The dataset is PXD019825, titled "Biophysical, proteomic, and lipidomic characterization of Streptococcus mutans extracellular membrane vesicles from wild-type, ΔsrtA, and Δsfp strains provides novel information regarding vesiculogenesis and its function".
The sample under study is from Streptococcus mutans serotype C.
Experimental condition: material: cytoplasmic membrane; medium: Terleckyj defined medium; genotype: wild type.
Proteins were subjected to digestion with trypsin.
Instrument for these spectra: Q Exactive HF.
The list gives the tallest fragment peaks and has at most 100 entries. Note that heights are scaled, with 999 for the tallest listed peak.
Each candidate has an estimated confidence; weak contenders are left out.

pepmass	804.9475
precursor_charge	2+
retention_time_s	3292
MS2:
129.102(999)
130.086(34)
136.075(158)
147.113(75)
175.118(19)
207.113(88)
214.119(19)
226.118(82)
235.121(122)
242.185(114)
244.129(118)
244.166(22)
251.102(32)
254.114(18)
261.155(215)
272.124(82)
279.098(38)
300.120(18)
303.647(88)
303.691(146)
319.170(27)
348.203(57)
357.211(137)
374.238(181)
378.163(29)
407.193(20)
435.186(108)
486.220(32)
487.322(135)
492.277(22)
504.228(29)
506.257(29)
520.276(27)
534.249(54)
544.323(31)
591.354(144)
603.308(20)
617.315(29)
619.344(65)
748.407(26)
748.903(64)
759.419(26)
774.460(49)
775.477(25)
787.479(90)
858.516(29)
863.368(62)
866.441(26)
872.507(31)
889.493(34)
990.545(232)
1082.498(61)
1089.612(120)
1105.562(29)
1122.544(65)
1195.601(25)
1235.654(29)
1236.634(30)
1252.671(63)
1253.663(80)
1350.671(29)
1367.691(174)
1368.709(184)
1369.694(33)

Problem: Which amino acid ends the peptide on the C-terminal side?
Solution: K, lysine.

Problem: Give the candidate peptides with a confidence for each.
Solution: IKDYVTDTSVILNK (confidence 0.99)

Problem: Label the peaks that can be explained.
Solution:
ion	m/z
y1	147.113
y2	261.155
y3	374.238
y4	487.322
y7	774.460
y8	889.493
y9	990.545
y10	1089.612
y11	1252.671
y12	1367.691
y13^2	748.407
b2	242.185
b3	357.211
b4	520.276
b5	619.344
b11	1235.654
y1-H2O	129.102
y1-NH3	130.086
y2-NH3	244.129
y12-NH3	1350.671
a4	492.277
int DYV	378.163
int KDY	407.193
int KDYV	506.257
imm Y	136.075

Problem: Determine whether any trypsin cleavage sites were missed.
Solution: Missed cleavage count: 1; located after K2.

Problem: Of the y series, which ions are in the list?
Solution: y1, y2, y3, y4, y7, y8, y9, y10, y11, y12 and y13.

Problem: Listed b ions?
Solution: b2, b3, b4, b5 and b11.